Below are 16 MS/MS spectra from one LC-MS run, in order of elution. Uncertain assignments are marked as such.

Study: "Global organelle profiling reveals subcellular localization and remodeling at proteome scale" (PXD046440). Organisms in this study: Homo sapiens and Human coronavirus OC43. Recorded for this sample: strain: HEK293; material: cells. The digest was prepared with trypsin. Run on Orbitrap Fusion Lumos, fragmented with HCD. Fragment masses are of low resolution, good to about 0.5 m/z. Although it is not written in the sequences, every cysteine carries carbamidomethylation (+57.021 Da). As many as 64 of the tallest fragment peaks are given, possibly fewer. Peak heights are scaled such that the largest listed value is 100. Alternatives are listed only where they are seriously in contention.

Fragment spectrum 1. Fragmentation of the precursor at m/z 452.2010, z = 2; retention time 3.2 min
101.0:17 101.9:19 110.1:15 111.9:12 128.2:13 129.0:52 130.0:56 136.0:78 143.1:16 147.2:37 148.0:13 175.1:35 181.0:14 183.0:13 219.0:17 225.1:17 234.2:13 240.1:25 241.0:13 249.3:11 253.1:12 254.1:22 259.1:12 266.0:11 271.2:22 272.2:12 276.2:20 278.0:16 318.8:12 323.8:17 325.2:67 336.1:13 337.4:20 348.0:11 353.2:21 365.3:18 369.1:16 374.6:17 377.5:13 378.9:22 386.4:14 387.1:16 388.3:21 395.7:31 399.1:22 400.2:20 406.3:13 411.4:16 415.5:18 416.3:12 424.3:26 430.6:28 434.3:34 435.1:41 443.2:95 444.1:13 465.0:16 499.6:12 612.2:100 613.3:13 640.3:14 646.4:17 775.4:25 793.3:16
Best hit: not identified

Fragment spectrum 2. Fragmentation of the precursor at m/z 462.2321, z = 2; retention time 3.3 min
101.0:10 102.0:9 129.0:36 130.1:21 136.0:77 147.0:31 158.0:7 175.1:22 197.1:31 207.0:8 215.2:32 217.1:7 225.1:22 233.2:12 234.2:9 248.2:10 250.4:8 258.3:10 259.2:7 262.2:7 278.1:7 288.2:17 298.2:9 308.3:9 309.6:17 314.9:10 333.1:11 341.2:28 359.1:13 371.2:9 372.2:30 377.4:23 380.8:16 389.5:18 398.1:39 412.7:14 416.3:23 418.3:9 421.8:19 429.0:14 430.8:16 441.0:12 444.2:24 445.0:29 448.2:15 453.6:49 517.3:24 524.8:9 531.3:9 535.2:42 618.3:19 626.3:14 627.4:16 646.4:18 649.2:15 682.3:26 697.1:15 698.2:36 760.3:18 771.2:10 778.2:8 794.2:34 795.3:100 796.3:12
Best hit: not identified

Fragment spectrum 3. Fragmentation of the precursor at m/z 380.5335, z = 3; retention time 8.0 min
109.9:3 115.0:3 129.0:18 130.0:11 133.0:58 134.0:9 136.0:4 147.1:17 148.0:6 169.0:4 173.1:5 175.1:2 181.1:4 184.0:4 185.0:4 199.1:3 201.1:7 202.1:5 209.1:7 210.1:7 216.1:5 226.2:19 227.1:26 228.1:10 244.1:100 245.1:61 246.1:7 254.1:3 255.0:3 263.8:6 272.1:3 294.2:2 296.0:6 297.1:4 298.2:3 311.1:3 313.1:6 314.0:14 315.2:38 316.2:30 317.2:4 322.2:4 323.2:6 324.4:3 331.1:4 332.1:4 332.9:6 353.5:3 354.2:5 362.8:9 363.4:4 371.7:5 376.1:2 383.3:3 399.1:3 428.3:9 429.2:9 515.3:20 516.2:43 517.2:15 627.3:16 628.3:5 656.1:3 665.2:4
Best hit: no peptide assigned

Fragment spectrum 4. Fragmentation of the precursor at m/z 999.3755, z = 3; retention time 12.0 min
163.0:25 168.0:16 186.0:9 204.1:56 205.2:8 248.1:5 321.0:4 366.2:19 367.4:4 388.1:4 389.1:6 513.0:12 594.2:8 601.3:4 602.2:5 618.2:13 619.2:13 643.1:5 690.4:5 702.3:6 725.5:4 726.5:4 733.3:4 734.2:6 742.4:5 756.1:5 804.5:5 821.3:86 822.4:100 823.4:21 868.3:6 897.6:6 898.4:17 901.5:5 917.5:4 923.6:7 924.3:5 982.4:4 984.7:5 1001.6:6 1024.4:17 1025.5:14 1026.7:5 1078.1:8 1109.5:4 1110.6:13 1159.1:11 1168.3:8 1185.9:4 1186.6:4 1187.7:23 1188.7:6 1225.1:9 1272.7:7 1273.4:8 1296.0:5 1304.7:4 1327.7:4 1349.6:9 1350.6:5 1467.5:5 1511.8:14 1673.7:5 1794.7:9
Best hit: LDCCNDGCSDSM(+15.99)VGHNEEASGHNGETK
Conf.: fairly confident, 90%
Monoisotopic mass: 2995.1073 Da | Intensity explained: 7% | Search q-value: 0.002
Peak labels:
163.0 25 none
168.0 16 none
186.0 9 none
204.1 56 none
205.2 8 none
248.1 5 y2
321.0 4 none
366.2 19 none
367.4 4 none
388.1 4 none
389.1 6 b3
513.0 12 none
594.2 8 none
601.3 4 none
602.2 5 none
618.2 13 none
619.2 13 none
643.1 5 none
690.4 5 none
702.3 6 none
725.5 4 none
726.5 4 none
733.3 4 none
734.2 6 none
742.4 5 y7
756.1 5 none
804.5 5 none
821.3 86 none
822.4 100 none
823.4 21 none
868.3 6 none
897.6 6 none
898.4 17 none
901.5 5 none
917.5 4 none
923.6 7 y25^3
924.3 5 none
982.4 4 none
984.7 5 none
1001.6 6 y19^2
1024.4 17 none
1025.5 14 none
1026.7 5 none
1078.1 8 none
1109.5 4 none
1110.6 13 none
1159.1 11 none
1168.3 8 none
1185.9 4 none
1186.6 4 none
1187.7 23 none
1188.7 6 none
1225.1 9 b22^2
1272.7 7 y12
1273.4 8 none
1296.0 5 none
1304.7 4 y24^2
1327.7 4 none
1349.6 9 none
1350.6 5 none
1467.5 5 none
1511.8 14 none
1673.7 5 none
1794.7 9 none

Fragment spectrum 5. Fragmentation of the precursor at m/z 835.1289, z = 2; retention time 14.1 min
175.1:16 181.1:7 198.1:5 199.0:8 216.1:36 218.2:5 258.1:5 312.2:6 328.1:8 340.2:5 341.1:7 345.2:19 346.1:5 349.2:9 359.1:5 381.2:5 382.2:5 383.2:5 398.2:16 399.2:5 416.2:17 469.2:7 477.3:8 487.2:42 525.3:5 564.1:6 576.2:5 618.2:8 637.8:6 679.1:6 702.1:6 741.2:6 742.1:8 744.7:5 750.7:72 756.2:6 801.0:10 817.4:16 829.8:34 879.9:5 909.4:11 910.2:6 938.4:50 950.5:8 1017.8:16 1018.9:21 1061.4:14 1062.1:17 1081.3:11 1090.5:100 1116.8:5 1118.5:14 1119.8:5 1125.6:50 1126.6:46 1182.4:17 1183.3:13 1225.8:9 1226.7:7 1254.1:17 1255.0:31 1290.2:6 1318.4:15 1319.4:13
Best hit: unknown

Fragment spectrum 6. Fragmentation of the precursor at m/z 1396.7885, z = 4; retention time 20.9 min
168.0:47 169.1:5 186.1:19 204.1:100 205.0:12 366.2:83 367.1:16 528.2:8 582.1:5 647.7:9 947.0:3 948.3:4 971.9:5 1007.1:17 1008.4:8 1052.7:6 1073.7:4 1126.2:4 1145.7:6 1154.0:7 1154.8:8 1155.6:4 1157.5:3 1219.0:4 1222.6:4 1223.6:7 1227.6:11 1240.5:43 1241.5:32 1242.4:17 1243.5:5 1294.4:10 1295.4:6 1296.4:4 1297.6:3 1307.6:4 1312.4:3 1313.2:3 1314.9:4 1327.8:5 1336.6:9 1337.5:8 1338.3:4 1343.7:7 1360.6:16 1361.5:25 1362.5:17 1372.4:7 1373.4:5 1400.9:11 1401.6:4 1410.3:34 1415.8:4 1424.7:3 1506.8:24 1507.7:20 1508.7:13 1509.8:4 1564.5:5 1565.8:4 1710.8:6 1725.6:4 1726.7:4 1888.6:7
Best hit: no reliable match

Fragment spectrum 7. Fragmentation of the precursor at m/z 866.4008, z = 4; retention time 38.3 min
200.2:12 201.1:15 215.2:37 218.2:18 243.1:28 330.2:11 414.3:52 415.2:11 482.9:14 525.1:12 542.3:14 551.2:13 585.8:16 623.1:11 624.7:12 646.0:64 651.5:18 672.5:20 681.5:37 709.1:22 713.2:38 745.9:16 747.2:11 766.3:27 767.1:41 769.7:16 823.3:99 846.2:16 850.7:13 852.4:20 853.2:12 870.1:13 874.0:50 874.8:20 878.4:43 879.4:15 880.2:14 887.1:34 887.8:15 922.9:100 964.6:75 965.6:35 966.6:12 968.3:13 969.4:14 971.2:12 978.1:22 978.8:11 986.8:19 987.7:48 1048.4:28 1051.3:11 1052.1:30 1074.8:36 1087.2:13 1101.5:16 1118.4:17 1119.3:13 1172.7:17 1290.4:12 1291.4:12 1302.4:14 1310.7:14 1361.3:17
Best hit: LEGADHSCTM(+15.99)GDAEEAQIDDEAHPVLLQPVAK
Conf.: confident, 99%
Monoisotopic mass: 3461.5715 Da | Intensity explained: 54% | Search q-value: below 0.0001
Peak labels:
200.2 12 y2-H2O
201.1 15 y2-NH3
215.2 37 a2
218.2 18 y2
243.1 28 b2
330.2 11 none
414.3 52 y4
415.2 11 y4 13C
482.9 14 y9^2
525.1 12 none
542.3 14 y5
551.2 13 none
585.8 16 none
623.1 11 b6
624.7 12 none
646.0 64 b12^2
651.5 18 y12^2
672.5 20 none
681.5 37 b13^2
709.1 22 y13^2
713.2 38 none
745.9 16 b14^2
747.2 11 none
766.3 27 none
767.1 41 none
769.7 16 none
823.3 99 y15^2
846.2 16 b16^2
850.7 13 none
852.4 20 none
853.2 12 none
870.1 13 none
874.0 50 none
874.8 20 none
878.4 43 none
879.4 15 none
880.2 14 none
887.1 34 y16^2
887.8 15 none
922.9 100 y17^2
964.6 75 y9
965.6 35 y9 13C
966.6 12 none
968.3 13 none
969.4 14 none
971.2 12 b9
978.1 22 none
978.8 11 none
986.8 19 none
987.7 48 none
1048.4 28 none
1051.3 11 none
1052.1 30 none
1074.8 36 none
1087.2 13 y20^2
1101.5 16 y10
1118.4 17 b10
1119.3 13 b10 13C
1172.7 17 y11
1290.4 12 b12
1291.4 12 b12 13C
1302.4 14 none
1310.7 14 none
1361.3 17 none

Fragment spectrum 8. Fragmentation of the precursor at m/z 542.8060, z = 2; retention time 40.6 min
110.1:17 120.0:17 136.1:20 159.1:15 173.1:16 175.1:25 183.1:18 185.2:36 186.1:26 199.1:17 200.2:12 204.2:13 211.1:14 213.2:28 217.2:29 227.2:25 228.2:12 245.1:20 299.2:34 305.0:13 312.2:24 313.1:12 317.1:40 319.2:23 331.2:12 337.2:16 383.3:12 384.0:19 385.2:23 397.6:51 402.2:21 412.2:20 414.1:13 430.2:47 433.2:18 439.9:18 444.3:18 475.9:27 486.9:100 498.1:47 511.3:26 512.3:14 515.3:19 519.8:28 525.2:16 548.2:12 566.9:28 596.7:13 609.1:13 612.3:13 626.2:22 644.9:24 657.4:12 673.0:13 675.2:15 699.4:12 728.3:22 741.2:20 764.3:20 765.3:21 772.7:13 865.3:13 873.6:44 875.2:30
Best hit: no peptide assigned

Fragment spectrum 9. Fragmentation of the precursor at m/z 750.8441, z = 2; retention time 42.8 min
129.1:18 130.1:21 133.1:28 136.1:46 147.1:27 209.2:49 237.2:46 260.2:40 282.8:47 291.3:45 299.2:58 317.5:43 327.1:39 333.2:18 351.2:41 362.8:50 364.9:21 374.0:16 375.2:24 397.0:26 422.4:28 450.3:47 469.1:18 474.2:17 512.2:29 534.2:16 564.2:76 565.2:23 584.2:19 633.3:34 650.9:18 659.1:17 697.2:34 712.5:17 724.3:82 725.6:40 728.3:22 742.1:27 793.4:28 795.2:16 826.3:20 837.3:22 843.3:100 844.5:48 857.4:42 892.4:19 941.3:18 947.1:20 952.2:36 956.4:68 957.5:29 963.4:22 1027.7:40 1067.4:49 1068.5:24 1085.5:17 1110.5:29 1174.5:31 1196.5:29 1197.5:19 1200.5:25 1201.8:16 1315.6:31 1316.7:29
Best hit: YYFAVDTM(+15.99)YVGR
Conf.: leaning, 75%
Also possible: other (doubtful, 25%)
Peak labels:
129.1 18 none
130.1 21 none
133.1 28 none
136.1 46 none
147.1 27 none
209.2 49 none
237.2 46 none
260.2 40 none
282.8 47 none
291.3 45 none
299.2 58 a2
317.5 43 none
327.1 39 b2
333.2 18 none
351.2 41 none
362.8 50 none
364.9 21 none
374.0 16 none
375.2 24 none
397.0 26 none
422.4 28 none
450.3 47 none
469.1 18 none
474.2 17 b3
512.2 29 none
534.2 16 none
564.2 76 none
565.2 23 none
584.2 19 none
633.3 34 none
650.9 18 none
659.1 17 none
697.2 34 none
712.5 17 none
724.3 82 none
725.6 40 none
728.3 22 none
742.1 27 prec-H2O^2
793.4 28 none
795.2 16 none
826.3 20 none
837.3 22 none
843.3 100 none
844.5 48 none
857.4 42 y7
892.4 19 none
941.3 18 none
947.1 20 none
952.2 36 none
956.4 68 y8
957.5 29 y8 13C
963.4 22 none
1027.7 40 none
1067.4 49 none
1068.5 24 none
1085.5 17 none
1110.5 29 none
1174.5 31 y10
1196.5 29 none
1197.5 19 none
1200.5 25 none
1201.8 16 none
1315.6 31 none
1316.7 29 none

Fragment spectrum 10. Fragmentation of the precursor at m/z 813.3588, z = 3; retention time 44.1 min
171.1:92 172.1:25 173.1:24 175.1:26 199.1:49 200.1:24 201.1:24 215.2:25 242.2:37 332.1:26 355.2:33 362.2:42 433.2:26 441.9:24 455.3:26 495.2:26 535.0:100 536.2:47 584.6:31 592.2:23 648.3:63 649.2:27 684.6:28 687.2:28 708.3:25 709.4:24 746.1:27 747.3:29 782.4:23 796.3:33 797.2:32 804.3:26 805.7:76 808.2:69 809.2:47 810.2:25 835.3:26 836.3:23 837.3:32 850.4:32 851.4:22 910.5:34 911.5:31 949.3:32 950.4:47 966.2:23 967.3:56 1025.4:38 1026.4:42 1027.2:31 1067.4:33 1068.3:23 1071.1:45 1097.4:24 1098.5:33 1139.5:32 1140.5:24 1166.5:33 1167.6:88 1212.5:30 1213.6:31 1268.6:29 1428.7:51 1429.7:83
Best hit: CGYCSMYFSPNKFIFHSHR
Conf.: tentative, 40%
Also possible: other (tentative, 60%)
Peak labels:
171.1 92 none
172.1 25 none
173.1 24 none
175.1 26 y1
199.1 49 none
200.1 24 none
201.1 24 none
215.2 25 none
242.2 37 none
332.1 26 none
355.2 33 none
362.2 42 none
433.2 26 none
441.9 24 none
455.3 26 none
495.2 26 none
535.0 100 none
536.2 47 none
584.6 31 none
592.2 23 none
648.3 63 none
649.2 27 none
684.6 28 b11^2
687.2 28 none
708.3 25 none
709.4 24 none
746.1 27 none
747.3 29 none
782.4 23 none
796.3 33 y6
797.2 32 none
804.3 26 none
805.7 76 none
808.2 69 none
809.2 47 none
810.2 25 none
835.3 26 none
836.3 23 none
837.3 32 none
850.4 32 none
851.4 22 none
910.5 34 none
911.5 31 none
949.3 32 y15^2
950.4 47 none
966.2 23 none
967.3 56 none
1025.4 38 none
1026.4 42 none
1027.2 31 none
1067.4 33 none
1068.3 23 none
1071.1 45 none
1097.4 24 none
1098.5 33 none
1139.5 32 y18^2
1140.5 24 none
1166.5 33 none
1167.6 88 none
1212.5 30 none
1213.6 31 none
1268.6 29 none
1428.7 51 none
1429.7 83 none

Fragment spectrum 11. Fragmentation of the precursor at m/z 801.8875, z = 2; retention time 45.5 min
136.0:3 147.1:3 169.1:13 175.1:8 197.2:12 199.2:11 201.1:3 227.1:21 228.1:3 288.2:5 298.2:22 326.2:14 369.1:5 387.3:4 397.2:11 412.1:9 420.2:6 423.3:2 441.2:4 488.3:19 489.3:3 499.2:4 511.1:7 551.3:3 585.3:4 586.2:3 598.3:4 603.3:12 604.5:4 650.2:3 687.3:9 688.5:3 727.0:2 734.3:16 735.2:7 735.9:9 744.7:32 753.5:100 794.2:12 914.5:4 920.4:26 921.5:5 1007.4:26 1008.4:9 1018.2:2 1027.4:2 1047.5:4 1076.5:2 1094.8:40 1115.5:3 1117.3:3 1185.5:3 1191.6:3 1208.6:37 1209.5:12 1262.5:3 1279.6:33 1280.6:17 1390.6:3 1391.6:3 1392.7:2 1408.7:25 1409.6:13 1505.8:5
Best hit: not identified

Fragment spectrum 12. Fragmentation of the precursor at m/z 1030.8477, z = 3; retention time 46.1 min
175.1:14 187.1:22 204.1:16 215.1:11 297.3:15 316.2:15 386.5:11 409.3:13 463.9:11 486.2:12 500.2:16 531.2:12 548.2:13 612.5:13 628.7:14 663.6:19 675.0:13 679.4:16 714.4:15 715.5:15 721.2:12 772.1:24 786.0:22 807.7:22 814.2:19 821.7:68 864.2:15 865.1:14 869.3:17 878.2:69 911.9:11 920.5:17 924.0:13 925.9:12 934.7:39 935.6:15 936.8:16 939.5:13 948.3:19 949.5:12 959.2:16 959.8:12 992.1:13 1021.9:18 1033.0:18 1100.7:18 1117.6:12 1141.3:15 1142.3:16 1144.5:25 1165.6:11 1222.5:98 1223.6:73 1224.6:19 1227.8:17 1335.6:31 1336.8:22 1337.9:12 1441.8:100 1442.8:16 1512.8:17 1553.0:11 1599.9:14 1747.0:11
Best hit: none found

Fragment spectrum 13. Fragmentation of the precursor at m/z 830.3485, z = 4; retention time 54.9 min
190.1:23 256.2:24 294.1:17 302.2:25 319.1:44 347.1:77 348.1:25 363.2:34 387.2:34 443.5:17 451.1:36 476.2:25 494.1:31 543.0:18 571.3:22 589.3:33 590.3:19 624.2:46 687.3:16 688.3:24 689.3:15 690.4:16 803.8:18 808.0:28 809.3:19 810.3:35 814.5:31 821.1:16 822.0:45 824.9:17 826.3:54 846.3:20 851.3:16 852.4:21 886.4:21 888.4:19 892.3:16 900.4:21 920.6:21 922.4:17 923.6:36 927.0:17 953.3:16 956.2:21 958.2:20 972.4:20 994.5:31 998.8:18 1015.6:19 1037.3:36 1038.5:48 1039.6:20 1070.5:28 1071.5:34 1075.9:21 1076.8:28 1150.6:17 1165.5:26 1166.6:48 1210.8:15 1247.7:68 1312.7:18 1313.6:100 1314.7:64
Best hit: no confident match

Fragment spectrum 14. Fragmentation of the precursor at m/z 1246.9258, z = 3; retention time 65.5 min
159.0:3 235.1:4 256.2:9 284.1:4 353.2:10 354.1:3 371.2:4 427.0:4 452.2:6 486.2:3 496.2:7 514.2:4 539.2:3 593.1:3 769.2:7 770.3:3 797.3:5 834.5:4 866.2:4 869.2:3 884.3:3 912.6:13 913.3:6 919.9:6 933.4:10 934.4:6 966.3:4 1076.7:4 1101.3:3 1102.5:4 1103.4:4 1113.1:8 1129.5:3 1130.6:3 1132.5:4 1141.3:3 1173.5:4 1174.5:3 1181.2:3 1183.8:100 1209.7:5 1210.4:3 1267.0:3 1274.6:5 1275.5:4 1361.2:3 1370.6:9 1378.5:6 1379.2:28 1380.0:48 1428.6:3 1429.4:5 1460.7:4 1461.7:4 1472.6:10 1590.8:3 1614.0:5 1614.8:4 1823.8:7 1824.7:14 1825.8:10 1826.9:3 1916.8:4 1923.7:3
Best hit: (-17.03)-QEWSPWSVPQIGHSTLVPHEWTAGFEGYSLSSR
Conf.: fairly confident, 90%
Monoisotopic mass: 3737.7539 Da | Intensity explained: 22% | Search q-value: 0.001
Peak labels:
159.0 3 Imm-W
235.1 4 none
256.2 9 none
284.1 4 none
353.2 10 none
354.1 3 none
371.2 4 none
427.0 4 b3
452.2 6 none
486.2 3 none
496.2 7 b4-H2O
514.2 4 b4
539.2 3 none
593.1 3 b5-H2O
769.2 7 none
770.3 3 none
797.3 5 b6
834.5 4 none
866.2 4 b7-H2O
869.2 3 none
884.3 3 b7
912.6 13 y16^2
913.3 6 none
919.9 6 none
933.4 10 none
934.4 6 none
966.3 4 b8-NH3
1076.7 4 none
1101.3 3 none
1102.5 4 y10
1103.4 4 y10 13C
1113.1 8 none
1129.5 3 none
1130.6 3 none
1132.5 4 none
1141.3 3 none
1173.5 4 y11
1174.5 3 y11 13C
1181.2 3 y21^2
1183.8 100 none
1209.7 5 y22^2
1210.4 3 none
1267.0 3 none
1274.6 5 none
1275.5 4 none
1361.2 3 none
1370.6 9 y25-NH3^2
1378.5 6 b12
1379.2 28 none
1380.0 48 none
1428.6 3 y26^2
1429.4 5 none
1460.7 4 y13
1461.7 4 y13 13C
1472.6 10 none
1590.8 3 none
1614.0 5 none
1614.8 4 none
1823.8 7 y16
1824.7 14 none
1825.8 10 none
1826.9 3 none
1916.8 4 none
1923.7 3 none

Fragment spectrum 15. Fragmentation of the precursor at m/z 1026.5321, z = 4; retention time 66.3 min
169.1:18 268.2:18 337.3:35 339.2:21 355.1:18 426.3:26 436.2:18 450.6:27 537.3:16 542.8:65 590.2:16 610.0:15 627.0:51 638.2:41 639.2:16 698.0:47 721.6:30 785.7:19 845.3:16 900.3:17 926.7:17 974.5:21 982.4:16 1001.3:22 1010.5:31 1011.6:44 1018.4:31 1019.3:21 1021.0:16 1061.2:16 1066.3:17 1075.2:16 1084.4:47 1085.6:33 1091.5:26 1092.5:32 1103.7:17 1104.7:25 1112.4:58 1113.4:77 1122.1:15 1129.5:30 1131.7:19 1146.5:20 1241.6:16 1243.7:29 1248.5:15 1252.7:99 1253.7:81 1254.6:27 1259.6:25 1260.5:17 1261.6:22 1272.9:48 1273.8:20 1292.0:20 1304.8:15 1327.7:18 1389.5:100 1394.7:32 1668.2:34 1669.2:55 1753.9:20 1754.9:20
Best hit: LTLSSACDGLLQPPVDTQPGVTVPAVSFPAPSPVEESALR
Conf.: fairly confident, 90%
Monoisotopic mass: 4102.0933 Da | Intensity explained: 34% | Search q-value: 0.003
Peak labels:
169.1 18 none
268.2 18 none
337.3 35 none
339.2 21 none
355.1 18 none
426.3 26 none
436.2 18 none
450.6 27 y8^2
537.3 16 none
542.8 65 y10^2
590.2 16 none
610.0 15 none
627.0 51 y12^2
638.2 41 none
639.2 16 none
698.0 47 none
721.6 30 none
785.7 19 none
845.3 16 none
900.3 17 y8
926.7 17 none
974.5 21 none
982.4 16 none
1001.3 22 none
1010.5 31 none
1011.6 44 none
1018.4 31 b10
1019.3 21 b10 13C
1021.0 16 none
1061.2 16 none
1066.3 17 none
1075.2 16 none
1084.4 47 y10
1085.6 33 y10 13C
1091.5 26 none
1092.5 32 none
1103.7 17 none
1104.7 25 none
1112.4 58 none
1113.4 77 b11-H2O
1122.1 15 none
1129.5 30 none
1131.7 19 b11
1146.5 20 none
1241.6 16 b12-H2O
1243.7 29 none
1248.5 15 none
1252.7 99 y12
1253.7 81 y12 13C
1254.6 27 none
1259.6 25 b12 or b25^2
1260.5 17 none
1261.6 22 none
1272.9 48 none
1273.8 20 none
1292.0 20 none
1304.8 15 none
1327.7 18 none
1389.5 100 none
1394.7 32 none
1668.2 34 none
1669.2 55 none
1753.9 20 y17
1754.9 20 y17 13C

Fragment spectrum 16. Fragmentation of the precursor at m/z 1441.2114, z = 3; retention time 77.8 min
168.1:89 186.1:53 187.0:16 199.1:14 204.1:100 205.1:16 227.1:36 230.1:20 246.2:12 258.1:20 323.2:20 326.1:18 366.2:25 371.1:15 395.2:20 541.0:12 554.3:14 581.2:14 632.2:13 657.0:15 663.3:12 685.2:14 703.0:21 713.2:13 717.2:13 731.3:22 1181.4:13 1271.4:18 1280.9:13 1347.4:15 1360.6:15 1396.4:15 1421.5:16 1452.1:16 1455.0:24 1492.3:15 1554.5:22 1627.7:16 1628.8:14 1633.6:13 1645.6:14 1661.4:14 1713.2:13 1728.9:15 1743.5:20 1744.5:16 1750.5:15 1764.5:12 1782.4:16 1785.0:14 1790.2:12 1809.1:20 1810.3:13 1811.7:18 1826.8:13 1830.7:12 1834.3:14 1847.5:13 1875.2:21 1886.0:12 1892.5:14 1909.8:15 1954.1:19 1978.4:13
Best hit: unidentified